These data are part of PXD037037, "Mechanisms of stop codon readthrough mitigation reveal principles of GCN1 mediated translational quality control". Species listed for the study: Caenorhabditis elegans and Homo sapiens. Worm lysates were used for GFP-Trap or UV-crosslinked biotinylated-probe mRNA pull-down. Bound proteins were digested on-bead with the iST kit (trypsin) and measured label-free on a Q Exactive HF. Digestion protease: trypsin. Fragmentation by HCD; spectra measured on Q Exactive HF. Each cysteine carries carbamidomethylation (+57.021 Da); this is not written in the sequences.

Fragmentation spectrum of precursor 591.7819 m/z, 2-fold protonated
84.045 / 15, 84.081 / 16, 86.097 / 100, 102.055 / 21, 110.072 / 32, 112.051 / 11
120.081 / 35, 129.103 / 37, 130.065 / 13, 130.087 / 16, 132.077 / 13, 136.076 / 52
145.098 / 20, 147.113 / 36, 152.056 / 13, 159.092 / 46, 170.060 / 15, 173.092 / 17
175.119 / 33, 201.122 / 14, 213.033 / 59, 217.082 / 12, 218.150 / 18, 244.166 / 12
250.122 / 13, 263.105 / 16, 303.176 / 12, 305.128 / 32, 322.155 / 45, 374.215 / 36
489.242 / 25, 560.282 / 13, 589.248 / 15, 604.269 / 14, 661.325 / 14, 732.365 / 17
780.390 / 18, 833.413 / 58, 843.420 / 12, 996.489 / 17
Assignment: WYTATADAGAR
How sure: 99%
Chemical formula: C52H75N15O17; Monoisotopic mass: 1181.5465 Da; Cleavages seen: 8 of 10; Taxon: Caenorhabditis elegans; Observed mass: 1181.549 Da; Order taken from the database: W1-Y2, G9-A10
Interpreted peaks:
84.045 / 15 none, 84.081 / 16 none, 86.097 / 100 none, 102.055 / 21 none, 110.072 / 32 none, 112.051 / 11 none
120.081 / 35 none, 129.103 / 37 none, 130.065 / 13 none, 130.087 / 16 none, 132.077 / 13 none, 136.076 / 52 immonium Y
145.098 / 20 none, 147.113 / 36 none, 152.056 / 13 none, 159.092 / 46 immonium W, 170.060 / 15 none, 173.092 / 17 none
175.119 / 33 y1, 201.122 / 14 none, 213.033 / 59 none, 217.082 / 12 none, 218.150 / 18 none, 244.166 / 12 none
250.122 / 13 none, 263.105 / 16 none, 303.176 / 12 y3, 305.128 / 32 none, 322.155 / 45 a2, 374.215 / 36 y4
489.242 / 25 y5, 560.282 / 13 y6, 589.248 / 15 none, 604.269 / 14 none, 661.325 / 14 y7, 732.365 / 17 y8
780.390 / 18 none, 833.413 / 58 y9, 843.420 / 12 none, 996.489 / 17 none